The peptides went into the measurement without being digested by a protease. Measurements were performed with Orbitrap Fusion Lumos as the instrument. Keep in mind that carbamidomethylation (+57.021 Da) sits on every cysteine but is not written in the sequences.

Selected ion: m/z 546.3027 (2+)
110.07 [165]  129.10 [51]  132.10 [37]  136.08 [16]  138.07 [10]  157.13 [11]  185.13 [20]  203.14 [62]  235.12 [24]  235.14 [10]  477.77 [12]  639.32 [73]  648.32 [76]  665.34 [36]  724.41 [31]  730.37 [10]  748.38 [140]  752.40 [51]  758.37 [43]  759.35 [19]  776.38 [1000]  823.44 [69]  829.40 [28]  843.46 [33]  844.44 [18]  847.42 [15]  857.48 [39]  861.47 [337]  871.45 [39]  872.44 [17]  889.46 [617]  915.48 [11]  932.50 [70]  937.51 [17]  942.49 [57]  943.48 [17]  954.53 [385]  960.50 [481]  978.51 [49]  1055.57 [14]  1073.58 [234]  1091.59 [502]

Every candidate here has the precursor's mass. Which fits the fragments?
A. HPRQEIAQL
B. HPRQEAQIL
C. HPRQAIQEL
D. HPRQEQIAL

The peptide is HPRQEQIAL (D).

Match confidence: confident
Marked peaks: 776.38 is b6; 889.46 is b7; 1091.59 is parent; 960.50 is b8; 954.53 is y8; 861.47 is a7; 110.07 is imm H; 748.38 is a6; 648.32 is b5; 639.32 is int. PRQEQ; 932.50 is a8; 203.14 is y2; 942.49 is b8-18; 752.40 is int. PRQEQI; 758.37 is b6-18; 871.45 is b7-18; 857.48 is y7; 132.10 is y1; 235.12 is b2; 185.13 is y2-18; 759.35 is b6-17; 943.48 is b8-17; 872.44 is b7-17; 937.51 is y8-17; 477.77 is y8(2+)